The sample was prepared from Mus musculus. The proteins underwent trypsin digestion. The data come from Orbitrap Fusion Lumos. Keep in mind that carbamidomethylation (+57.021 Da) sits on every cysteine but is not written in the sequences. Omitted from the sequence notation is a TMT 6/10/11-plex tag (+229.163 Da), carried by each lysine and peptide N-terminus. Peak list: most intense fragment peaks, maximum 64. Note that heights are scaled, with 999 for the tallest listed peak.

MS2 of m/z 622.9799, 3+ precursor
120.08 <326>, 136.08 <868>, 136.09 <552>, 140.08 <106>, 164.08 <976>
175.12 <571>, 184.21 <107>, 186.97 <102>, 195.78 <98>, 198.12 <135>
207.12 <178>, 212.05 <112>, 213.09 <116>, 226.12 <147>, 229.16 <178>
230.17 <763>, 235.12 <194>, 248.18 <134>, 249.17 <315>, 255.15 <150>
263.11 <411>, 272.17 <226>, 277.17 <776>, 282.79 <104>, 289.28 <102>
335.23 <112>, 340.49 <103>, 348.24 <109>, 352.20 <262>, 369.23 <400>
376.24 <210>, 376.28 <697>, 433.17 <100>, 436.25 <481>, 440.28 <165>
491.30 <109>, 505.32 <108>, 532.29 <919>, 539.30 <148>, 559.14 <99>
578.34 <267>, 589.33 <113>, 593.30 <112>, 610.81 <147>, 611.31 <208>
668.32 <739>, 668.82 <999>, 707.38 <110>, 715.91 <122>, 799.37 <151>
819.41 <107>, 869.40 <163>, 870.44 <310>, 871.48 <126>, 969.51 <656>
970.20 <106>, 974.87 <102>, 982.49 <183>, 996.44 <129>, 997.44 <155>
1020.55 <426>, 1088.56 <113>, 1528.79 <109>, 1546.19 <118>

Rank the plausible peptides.
ARPTTDSFDDYPPR
Conf.: 99%
Not ruled out: nothing close

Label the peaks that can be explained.
  668.82 b10++ 13C
  532.29 y4+
  136.08 Y immonium
  230.17 whole tag
  668.32 b10++
  175.12 y1+
  436.25 b6++
  369.23 y3+
  120.08 F immonium
  352.20 y3-NH3+
  272.17 y2+
  611.31 b9++ 13C
  229.16 b2++
  440.28 b2-NH3+
  997.44 y8+ 13C
  255.15 y2-NH3+
  610.81 b9++
  996.44 y8+
  871.48 b6+
  1088.56 b8-NH3+